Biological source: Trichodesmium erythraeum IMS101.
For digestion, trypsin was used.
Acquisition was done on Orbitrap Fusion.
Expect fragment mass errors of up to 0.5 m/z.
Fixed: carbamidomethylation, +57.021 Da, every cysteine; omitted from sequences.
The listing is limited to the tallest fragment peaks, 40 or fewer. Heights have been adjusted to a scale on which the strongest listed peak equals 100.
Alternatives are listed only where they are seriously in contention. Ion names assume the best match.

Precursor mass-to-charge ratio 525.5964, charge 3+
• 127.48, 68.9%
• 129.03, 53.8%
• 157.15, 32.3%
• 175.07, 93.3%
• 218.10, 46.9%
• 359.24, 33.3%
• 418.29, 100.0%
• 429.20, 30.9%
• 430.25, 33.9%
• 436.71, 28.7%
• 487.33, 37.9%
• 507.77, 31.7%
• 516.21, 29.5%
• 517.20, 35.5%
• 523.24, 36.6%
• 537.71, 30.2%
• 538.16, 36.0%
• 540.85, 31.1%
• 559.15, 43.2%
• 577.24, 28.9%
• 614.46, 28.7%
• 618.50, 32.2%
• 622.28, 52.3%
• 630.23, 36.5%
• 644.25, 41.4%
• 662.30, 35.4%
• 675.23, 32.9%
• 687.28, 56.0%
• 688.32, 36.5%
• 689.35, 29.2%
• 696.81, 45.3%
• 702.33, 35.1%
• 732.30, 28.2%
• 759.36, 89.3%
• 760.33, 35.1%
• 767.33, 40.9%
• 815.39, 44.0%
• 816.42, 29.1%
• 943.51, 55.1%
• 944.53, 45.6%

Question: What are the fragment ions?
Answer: {"y3 +IAR": 359.24, "y4 +Q": 487.33, "y7 +QSL": 815.39, "y8 +Q": 943.51, "y9++ +H": 540.85, "y10++ +Y": 622.28, "y1-H2O": 157.15, "a6": 732.30, "y1 or a2": 175.07, "y6 or y11++": 687.28, "y7 iso1": 816.42}

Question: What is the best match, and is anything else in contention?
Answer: AMEYHQQSLQIAR
Estimated confidence: very strong, 99%